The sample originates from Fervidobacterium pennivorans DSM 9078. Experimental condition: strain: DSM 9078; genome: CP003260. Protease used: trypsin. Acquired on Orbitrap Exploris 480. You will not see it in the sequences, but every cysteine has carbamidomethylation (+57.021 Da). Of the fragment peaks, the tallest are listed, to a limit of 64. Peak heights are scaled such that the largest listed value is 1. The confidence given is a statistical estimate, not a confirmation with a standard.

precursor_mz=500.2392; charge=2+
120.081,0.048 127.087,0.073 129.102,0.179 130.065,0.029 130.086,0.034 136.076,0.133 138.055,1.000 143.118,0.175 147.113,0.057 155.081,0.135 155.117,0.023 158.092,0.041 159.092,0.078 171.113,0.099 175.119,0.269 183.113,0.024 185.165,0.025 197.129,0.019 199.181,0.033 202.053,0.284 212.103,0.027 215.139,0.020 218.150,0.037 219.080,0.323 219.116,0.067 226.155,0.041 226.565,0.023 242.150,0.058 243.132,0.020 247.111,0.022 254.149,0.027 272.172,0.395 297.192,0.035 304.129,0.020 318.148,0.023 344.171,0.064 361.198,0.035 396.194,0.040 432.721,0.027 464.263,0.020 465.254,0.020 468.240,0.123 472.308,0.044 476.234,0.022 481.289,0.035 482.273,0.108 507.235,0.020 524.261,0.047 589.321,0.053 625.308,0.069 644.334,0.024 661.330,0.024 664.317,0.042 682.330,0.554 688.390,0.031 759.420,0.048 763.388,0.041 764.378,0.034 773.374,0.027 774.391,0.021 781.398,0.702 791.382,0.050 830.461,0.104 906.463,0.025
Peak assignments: y1 = 175.119; y2 = 361.198; y3 = 524.261; y4 = 625.308; y5 = 682.330; y6 = 781.398; b2 = 219.080; b3 = 318.148; y1-NH3 = 158.092; y2-NH3 = 344.171; y3-NH3 = 507.235; y5-H2O = 664.317; y6-H2O = 763.388; y6-NH3 = 764.378; b2-CH4SO = 155.081; b3-CH4SO = 254.149; p-CH4SO(2+) = 468.240; immonium Y = 136.076; immonium W = 159.092
Proposed sequence: AM(+15.99)VGTYWR - confident, 99%
Modifications: oxidation on M2; Theoretical neutral mass: 998.4644 Da; Mass error: -0.5 ppm; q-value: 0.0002; Taxon: Fervidobacterium pennivorans; Order taken from the database: A1-M2
Looks chimeric with: AVAAVLEEAK/2 at m/z 500.79, with y1 = 147.113; b2 = 171.113; y2 = 218.150; b3 = 242.150; y4 = 476.234; y5 = 589.321; y6 = 688.390; y7 = 759.420; y8 = 830.461